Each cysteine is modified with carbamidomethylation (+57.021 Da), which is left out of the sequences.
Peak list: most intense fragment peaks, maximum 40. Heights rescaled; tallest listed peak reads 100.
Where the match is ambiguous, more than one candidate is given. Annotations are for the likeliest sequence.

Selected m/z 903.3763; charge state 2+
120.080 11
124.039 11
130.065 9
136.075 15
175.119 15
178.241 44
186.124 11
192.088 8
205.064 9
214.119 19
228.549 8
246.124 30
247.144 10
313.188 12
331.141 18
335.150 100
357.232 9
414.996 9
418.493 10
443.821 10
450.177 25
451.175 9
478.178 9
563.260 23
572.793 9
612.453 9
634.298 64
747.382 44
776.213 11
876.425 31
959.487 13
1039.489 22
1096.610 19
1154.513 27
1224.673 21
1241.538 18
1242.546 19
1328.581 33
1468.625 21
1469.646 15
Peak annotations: 175.119 is y1 +R; 335.150 is y2 +C; 450.177 is y3 +D; 563.260 is y4 +I; 634.298 is y5 +A; 747.382 is y6 +I; 876.425 is y7 +E; 1039.489 is y8 +Y; 1154.513 is y9 +D; 1241.538 is y10 +S; 1328.581 is y11 +S; 331.141 is b3 +SWG; 478.178 is b4 +M[+15.9949]; 246.124 is a2; 205.064 is internal GM[+15.9949]; 136.075 is immonium Y; 1242.546 is y10 isotope
Candidate sequences: {"SWGM[+15.9949]SSDYEIAIDCR": "99%"}
Molecular formula: C75H112N20O28S2; Calculated monoisotopic mass: 1804.7396 Da; Precursor mass error: -0.9 ppm; Intensity explained: 62%; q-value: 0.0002; Precursor neutral mass: 1804.738 Da; Order taken from the database: S1-G3

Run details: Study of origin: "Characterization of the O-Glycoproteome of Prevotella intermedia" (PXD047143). Sample organism: Prevotella intermedia ATCC 25611 = DSM 20706. Recorded for this sample: strain: ATCC 25611. Peptides were generated by digestion with trypsin. How were the spectra acquired? On Orbitrap Fusion Lumos, using HCD.